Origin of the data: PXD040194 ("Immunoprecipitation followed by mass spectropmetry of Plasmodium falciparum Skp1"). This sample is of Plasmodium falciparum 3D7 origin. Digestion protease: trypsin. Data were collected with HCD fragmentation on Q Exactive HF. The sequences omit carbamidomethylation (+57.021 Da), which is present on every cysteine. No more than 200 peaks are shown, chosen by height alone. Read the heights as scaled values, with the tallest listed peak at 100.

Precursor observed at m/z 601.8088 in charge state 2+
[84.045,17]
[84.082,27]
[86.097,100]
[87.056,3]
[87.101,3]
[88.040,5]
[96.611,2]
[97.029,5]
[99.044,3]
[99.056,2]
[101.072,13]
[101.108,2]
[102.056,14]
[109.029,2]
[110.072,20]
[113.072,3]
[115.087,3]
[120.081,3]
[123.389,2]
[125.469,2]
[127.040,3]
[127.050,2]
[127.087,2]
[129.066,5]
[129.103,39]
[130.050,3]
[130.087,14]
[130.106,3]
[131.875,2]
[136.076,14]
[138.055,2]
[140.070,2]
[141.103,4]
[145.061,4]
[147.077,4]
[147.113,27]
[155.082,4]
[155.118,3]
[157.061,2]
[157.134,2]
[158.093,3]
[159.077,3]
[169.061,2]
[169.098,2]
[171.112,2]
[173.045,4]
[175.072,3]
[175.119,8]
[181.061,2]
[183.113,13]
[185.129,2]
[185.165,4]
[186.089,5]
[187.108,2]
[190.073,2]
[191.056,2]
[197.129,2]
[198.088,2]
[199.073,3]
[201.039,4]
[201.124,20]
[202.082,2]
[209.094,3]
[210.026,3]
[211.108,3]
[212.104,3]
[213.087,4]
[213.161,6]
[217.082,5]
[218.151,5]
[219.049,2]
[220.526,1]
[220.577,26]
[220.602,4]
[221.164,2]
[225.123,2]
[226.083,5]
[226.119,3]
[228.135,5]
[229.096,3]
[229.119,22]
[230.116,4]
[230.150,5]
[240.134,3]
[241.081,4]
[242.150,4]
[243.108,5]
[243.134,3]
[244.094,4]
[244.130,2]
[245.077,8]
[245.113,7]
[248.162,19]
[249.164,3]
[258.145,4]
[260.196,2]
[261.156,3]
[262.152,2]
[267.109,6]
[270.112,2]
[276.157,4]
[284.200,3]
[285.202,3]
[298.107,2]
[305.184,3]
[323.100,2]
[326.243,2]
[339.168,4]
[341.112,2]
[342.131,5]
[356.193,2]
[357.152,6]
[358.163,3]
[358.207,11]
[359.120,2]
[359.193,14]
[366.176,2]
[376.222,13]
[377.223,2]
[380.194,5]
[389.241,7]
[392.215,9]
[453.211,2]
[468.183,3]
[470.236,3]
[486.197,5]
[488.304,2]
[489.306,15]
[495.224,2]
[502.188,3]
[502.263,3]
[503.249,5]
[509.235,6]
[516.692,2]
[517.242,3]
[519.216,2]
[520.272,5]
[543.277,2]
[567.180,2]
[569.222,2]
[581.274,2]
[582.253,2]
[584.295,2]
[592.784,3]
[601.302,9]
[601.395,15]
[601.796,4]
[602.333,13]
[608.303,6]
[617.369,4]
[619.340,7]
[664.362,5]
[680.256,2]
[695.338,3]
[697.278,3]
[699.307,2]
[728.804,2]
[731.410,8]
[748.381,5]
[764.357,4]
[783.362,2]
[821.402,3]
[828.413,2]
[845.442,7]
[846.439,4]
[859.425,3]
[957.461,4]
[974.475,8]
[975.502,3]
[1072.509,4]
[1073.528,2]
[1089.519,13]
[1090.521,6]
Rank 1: IDENNQIQTK [90%]
Modifications: none
Precursor error: +7.6 ppm
Explained intensity: 47%
Cleavages seen: 9 of 9
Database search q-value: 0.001
Protein: MSP7-like protein (PF3D7_1334800, Q8IDY0)
Location: 212-221
Taxon: Plasmodium falciparum
Stretches of unproven order: none
Ions assigned: 84.05 (Imm-E-H2O), 84.08 (Imm-K-NH3), 86.10 (Imm-L/I), 87.06 (Imm-N), 87.10 (Imm-L/I 13C), 88.04 (Imm-D), 101.07 (Imm-Q), 101.11 (Imm-K), 102.06 (Imm-E), 129.10 (y1-H2O), 130.09 (y1-NH3), 130.11 (y1-H2O 13C), 147.11 (y1), 201.12 (a2), 211.11 (b2-H2O), 229.12 (b2), 230.15 (y2-H2O), 248.16 (y2), 249.16 (y2 13C), 341.11 (internal DEN-H2O), 356.19 (internal NQI), 357.15 (internal NNQ), 358.16 (b3), 358.21 (y3-H2O), 359.12 (internal DEN), 359.19 (y3-NH3), 376.22 (y3), 377.22 (y3 13C), 470.24 (internal NNQI), 486.20 (internal ENNQ), 489.31 (y4), 569.22 (b5-NH3), 617.37 (y5), 697.28 (b6-NH3), 731.41 (y6), 845.44 (y7), 846.44 (y7 13C), 957.46 (y8-NH3), 1072.51 (y9-NH3), 1089.52 (y9), 1090.52 (y9 13C)